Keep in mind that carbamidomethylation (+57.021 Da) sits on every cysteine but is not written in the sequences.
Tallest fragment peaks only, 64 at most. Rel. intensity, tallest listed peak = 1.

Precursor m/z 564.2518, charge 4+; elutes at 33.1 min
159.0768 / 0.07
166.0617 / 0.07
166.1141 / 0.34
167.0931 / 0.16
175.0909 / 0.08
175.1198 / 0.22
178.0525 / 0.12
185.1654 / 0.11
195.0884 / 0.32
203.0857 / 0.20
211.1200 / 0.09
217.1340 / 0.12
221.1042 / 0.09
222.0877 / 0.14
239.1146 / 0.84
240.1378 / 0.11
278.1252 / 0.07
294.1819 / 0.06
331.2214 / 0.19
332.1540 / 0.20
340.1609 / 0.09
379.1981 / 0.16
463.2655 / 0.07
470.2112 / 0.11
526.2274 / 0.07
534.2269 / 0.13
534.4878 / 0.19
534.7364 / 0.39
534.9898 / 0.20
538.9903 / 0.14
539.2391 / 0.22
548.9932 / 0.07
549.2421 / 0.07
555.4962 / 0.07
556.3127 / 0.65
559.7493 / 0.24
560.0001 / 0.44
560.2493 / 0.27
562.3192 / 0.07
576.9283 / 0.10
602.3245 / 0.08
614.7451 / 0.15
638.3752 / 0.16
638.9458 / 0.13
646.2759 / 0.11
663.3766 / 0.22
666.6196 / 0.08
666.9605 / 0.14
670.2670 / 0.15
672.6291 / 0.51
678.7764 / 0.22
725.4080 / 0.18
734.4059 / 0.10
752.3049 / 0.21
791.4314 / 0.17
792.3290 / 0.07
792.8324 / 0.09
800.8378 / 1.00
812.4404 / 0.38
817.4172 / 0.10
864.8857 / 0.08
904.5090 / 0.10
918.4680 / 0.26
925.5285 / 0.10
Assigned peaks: 175.1198 is y1 +R, 331.2214 is y2 +R, 166.1141 is y2^2, 332.1540 is y5^2 +GCD, 470.2112 is y7^2 +FE, 534.7364 is y8^2 +E, 614.7451 is y9^2 +C, 678.7764 is y10^2 +Q, 752.3049 is y11^2 +F, 800.8378 is y12^2 +P, 534.2269 is y12^3, 864.8857 is y13^2 +K, 576.9283 is y13^3, 638.9458 is y15^3 +GE, 672.6291 is y16^3 +T, 538.9903 is y17^4 +H, 239.1146 is b2 +TH, 340.1609 is b3 +T, 526.2274 is b5 +GE, 646.2759 is y5-NH3, 670.2670 is y10-NH3^2, 221.1042 is b2-H2O, 211.1200 is a2, 559.7493 is precursor-H2O^4, 560.0001 is precursor-NH3^4, 159.0768 is int(TG), 539.2391 is y17^4 iso1, 560.2493 is precursor-NH3^4 iso1
Top candidate: THTGEKPFQCEFEGCDRR
How sure: 99%
Modified residues: only the fixed ones; Calculated monoisotopic mass: 2252.9691 Da; Mass error: +4.0 ppm; Backbone bonds with an ion: 13 of 17; Neutral mass: 2252.978 Da; Residues whose order the peaks leave open: G4-E5, F12-E13, G14-D16

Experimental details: Taxon: Homo sapiens. Conditions of this sample: treatment: SP1 motif DNA; method: label-free; reduction/alkylation: DTT and iodoacetamide. Proteins were cut into peptides with trypsin. Ions fragmented via HCD.